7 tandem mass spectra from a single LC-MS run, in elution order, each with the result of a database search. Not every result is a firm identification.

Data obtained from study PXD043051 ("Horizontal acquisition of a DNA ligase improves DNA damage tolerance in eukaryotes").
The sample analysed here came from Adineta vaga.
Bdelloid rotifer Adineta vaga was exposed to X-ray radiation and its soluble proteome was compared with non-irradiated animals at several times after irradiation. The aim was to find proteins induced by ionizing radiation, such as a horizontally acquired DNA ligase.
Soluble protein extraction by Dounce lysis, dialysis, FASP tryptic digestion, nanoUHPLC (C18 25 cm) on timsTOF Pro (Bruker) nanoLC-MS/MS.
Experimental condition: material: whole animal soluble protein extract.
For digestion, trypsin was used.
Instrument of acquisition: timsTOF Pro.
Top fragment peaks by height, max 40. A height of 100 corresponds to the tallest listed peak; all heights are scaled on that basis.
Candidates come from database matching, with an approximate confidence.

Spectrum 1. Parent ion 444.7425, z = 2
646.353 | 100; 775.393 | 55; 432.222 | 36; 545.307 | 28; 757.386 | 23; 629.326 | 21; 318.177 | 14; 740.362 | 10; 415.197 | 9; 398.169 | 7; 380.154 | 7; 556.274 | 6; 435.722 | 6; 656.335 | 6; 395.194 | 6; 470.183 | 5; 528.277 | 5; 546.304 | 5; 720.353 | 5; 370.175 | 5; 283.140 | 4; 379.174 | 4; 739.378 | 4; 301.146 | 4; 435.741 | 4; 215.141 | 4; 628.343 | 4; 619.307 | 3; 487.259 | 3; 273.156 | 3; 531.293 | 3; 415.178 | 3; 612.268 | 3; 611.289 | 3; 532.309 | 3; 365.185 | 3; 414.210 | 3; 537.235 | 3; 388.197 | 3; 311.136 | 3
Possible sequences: {"LETLNNGK": 0.95}
Measured neutral mass: 887.470 Da
Annotation:
646.353 | 100 [y6+]; 775.393 | 55 [y7+]; 432.222 | 36 [y4+]; 545.307 | 28 [y5+]; 757.386 | 23 [y7-H2O+]; 629.326 | 21 [y6-NH3+]; 318.177 | 14 [y3+]; 740.362 | 10 [?]; 415.197 | 9 [y4-NH3+]; 398.169 | 7 [?]; 380.154 | 7 [?]; 556.274 | 6 [?]; 435.722 | 6 [?]; 656.335 | 6 [?]; 395.194 | 6 [?]; 470.183 | 5 [?]; 528.277 | 5 [y5-NH3+]; 546.304 | 5 [?]; 720.353 | 5 [?]; 370.175 | 5 [?]; 283.140 | 4 [?]; 379.174 | 4 [?]; 739.378 | 4 [?]; 301.146 | 4 [y3-NH3+]; 435.741 | 4 [precursor-H2O++]; 215.141 | 4 [a2+]; 628.343 | 4 [y6-H2O+]; 619.307 | 3 [?]; 487.259 | 3 [?]; 273.156 | 3 [y5++]; 531.293 | 3 [?]; 415.178 | 3 [?]; 612.268 | 3 [?]; 611.289 | 3 [?]; 532.309 | 3 [?]; 365.185 | 3 [?]; 414.210 | 3 [y4-H2O+]; 537.235 | 3 [?]; 388.197 | 3 [y7++]; 311.136 | 3 [?]

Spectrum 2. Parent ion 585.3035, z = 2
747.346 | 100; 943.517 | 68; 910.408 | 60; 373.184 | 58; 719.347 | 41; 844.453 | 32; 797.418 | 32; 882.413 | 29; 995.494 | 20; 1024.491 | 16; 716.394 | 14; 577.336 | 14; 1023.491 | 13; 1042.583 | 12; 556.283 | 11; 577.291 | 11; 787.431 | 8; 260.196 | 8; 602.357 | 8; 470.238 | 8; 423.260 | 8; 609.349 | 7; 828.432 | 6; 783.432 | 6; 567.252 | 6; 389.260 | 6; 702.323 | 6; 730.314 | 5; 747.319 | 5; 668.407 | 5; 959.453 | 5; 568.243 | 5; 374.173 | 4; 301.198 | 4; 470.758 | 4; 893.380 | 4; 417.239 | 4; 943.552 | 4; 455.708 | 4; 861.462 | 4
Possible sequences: {"RTDPNYYLK": 0.80}
Measured neutral mass: 1168.592 Da
Annotation:
747.346 | 100 [b6+]; 943.517 | 68 [?]; 910.408 | 60 [b7+]; 373.184 | 58 [b3+]; 719.347 | 41 [a6+]; 844.453 | 32 [?]; 797.418 | 32 [y6+]; 882.413 | 29 [a7+]; 995.494 | 20 [y8-H2O+]; 1024.491 | 16 [b8+ isotope]; 716.394 | 14 [?]; 577.336 | 14 [?]; 1023.491 | 13 [b8+]; 1042.583 | 12 [?]; 556.283 | 11 [?]; 577.291 | 11 [?]; 787.431 | 8 [?]; 260.196 | 8 [y2+]; 602.357 | 8 [?]; 470.238 | 8 [b4+]; 423.260 | 8 [y3+]; 609.349 | 7 [?]; 828.432 | 6 [?]; 783.432 | 6 [?]; 567.252 | 6 [b5-NH3+]; 389.260 | 6 [?]; 702.323 | 6 [?]; 730.314 | 5 [b6-NH3+]; 747.319 | 5 [?]; 668.407 | 5 [?]; 959.453 | 5 [?]; 568.243 | 5 [?]; 374.173 | 4 [b6++]; 301.198 | 4 [?]; 470.758 | 4 [?]; 893.380 | 4 [b7-NH3+]; 417.239 | 4 [?]; 943.552 | 4 [?]; 455.708 | 4 [b7++]; 861.462 | 4 [?]

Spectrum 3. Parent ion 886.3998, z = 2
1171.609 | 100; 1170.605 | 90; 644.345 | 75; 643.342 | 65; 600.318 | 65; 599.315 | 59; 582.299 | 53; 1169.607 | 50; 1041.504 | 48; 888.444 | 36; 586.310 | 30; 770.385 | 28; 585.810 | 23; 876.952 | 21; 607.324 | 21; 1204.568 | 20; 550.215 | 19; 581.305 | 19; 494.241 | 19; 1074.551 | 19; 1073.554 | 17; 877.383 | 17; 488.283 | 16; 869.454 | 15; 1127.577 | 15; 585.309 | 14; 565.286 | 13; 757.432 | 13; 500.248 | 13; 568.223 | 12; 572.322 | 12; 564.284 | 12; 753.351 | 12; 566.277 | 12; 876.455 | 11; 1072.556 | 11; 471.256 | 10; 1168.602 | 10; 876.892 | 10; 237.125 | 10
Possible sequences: {"TYSSEFGDVYIM[+15.9949]TSR": 0.35}
Measured neutral mass: 1770.785 Da
Annotation:
1171.609 | 100 [?]; 1170.605 | 90 [?]; 644.345 | 75 [?]; 643.342 | 65 [?]; 600.318 | 65 [?]; 599.315 | 59 [?]; 582.299 | 53 [?]; 1169.607 | 50 [?]; 1041.504 | 48 [?]; 888.444 | 36 [?]; 586.310 | 30 [?]; 770.385 | 28 [?]; 585.810 | 23 [?]; 876.952 | 21 [?]; 607.324 | 21 [?]; 1204.568 | 20 [y10+]; 550.215 | 19 [b5-H2O+]; 581.305 | 19 [?]; 494.241 | 19 [?]; 1074.551 | 19 [?]; 1073.554 | 17 [?]; 877.383 | 17 [precursor-H2O++]; 488.283 | 16 [?]; 869.454 | 15 [?]; 1127.577 | 15 [?]; 585.309 | 14 [?]; 565.286 | 13 [?]; 757.432 | 13 [?]; 500.248 | 13 [?]; 568.223 | 12 [b5+]; 572.322 | 12 [?]; 564.284 | 12 [?]; 753.351 | 12 [?]; 566.277 | 12 [?]; 876.455 | 11 [?]; 1072.556 | 11 [?]; 471.256 | 10 [?]; 1168.602 | 10 [?]; 876.892 | 10 [?]; 237.125 | 10 [a2+]

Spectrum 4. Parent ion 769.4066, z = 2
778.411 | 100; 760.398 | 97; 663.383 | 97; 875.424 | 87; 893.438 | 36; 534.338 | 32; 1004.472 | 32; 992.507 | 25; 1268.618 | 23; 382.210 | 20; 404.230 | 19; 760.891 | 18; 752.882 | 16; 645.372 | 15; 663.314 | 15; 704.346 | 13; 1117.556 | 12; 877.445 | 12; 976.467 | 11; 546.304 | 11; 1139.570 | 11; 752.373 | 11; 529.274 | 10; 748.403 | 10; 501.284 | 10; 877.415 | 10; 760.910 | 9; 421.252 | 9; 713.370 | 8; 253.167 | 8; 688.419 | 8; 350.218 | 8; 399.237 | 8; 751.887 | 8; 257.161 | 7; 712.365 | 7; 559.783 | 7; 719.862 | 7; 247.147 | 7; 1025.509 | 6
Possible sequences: unassigned
Measured neutral mass: 1536.799 Da

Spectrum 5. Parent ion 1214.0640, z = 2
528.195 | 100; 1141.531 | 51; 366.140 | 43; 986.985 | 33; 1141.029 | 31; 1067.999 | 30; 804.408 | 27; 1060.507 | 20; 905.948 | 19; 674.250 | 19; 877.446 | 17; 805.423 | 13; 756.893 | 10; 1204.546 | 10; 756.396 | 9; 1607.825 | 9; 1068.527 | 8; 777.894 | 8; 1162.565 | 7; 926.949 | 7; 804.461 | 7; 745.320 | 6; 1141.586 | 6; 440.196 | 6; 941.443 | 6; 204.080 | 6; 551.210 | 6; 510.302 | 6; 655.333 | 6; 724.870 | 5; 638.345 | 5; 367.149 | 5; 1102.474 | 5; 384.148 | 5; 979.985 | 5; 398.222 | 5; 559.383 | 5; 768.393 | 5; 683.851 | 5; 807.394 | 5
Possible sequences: no reliable match
Measured neutral mass: 2426.113 Da

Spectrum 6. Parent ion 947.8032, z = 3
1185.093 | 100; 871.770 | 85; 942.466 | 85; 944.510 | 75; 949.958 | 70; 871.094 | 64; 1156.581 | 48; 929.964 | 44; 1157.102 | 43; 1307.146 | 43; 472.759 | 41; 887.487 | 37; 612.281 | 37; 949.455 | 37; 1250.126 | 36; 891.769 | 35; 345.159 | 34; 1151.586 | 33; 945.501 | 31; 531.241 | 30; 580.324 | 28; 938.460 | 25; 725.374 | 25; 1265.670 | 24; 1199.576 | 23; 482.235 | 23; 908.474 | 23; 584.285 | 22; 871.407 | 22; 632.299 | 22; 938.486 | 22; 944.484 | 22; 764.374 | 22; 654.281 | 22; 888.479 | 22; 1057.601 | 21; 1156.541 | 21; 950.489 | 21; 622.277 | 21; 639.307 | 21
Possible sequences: unidentified
Measured neutral mass: 2840.388 Da

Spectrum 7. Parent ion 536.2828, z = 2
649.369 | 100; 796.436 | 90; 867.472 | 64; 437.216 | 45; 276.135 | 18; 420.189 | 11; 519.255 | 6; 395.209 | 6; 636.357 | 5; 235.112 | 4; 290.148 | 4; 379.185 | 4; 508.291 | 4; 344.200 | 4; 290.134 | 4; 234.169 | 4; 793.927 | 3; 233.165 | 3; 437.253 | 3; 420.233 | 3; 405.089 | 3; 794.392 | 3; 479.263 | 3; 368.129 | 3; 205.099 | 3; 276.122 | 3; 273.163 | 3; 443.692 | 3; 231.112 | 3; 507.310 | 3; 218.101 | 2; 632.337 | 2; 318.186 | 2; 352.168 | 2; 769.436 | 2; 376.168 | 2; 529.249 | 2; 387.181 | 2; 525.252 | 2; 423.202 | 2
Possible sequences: {"GFAFLVFDR": 0.90}
Measured neutral mass: 1070.551 Da
Annotation:
649.369 | 100 [y5+]; 796.436 | 90 [y6+]; 867.472 | 64 [y7+]; 437.216 | 45 [y3+]; 276.135 | 18 [b3+]; 420.189 | 11 [y3-NH3+]; 519.255 | 6 [y4-NH3+]; 395.209 | 6 [a4+]; 636.357 | 5 [?]; 235.112 | 4 [?]; 290.148 | 4 [y2+]; 379.185 | 4 [?]; 508.291 | 4 [?]; 344.200 | 4 [?]; 290.134 | 4 [?]; 234.169 | 4 [?]; 793.927 | 3 [?]; 233.165 | 3 [?]; 437.253 | 3 [?]; 420.233 | 3 [?]; 405.089 | 3 [?]; 794.392 | 3 [?]; 479.263 | 3 [int FAFL]; 368.129 | 3 [?]; 205.099 | 3 [b2+]; 276.122 | 3 [?]; 273.163 | 3 [?]; 443.692 | 3 [?]; 231.112 | 3 [?]; 507.310 | 3 [?]; 218.101 | 2 [?]; 632.337 | 2 [y5-NH3+]; 318.186 | 2 [?]; 352.168 | 2 [?]; 769.436 | 2 [?]; 376.168 | 2 [?]; 529.249 | 2 [?]; 387.181 | 2 [?]; 525.252 | 2 [?]; 423.202 | 2 [b4+]